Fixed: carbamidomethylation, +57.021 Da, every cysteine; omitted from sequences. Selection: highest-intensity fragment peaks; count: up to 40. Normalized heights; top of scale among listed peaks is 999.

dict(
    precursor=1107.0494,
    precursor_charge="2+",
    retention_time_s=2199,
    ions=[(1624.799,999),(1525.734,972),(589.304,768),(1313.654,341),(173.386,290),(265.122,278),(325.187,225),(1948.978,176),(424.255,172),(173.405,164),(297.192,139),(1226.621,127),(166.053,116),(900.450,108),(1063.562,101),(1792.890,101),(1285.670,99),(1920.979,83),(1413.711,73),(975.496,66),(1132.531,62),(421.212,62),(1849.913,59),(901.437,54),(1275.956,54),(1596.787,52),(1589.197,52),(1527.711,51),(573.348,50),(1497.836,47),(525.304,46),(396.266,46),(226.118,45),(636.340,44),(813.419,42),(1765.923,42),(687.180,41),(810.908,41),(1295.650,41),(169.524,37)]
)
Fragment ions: 1624.799 is b(14), 1525.734 is b(13), 589.304 is y(6), 1313.654 is b(11), 265.122 is y(2), 325.187 is internal-VPAG, 1948.978 is b(18), 424.255 is internal-PAGVV, 1226.621 is b(10), 166.053 is y(1), 900.450 is y(9), 1063.562 is b(9), 1792.890 is b(16), 1920.979 is a(18), 1132.531 is y(11)-H2O, 421.212 is y(4), 1849.913 is b(17), 573.348 is b(5), 525.304 is y(6)-CH4SO, 226.118 is internal-PAG, 1295.650 is b(11)-H2O
Interpretation: GFLVRPTYEYSPDVPAGVVM(ox) (confidence 99%)
Mods: oxidation on M20 | Molecular formula: C102H153N23O30S | Backbone bonds with an ion: 10 of 19 | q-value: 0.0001 | Species: Ferrimicrobium acidiphilum | Measured neutral mass: 2212.084 Da | Peptide ends: one end was not made by the enzyme

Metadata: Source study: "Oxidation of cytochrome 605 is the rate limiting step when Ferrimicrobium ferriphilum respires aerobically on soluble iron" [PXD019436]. Sample species: Ferrimicrobium acidiphilum DSM 19497. Recorded for this sample: run type: fraction series; strain: DSM 19497; material: cells; fraction: basic reverse phase fraction 11. The digest was prepared with trypsin. Instrument and fragmentation method: Orbitrap Fusion, HCD.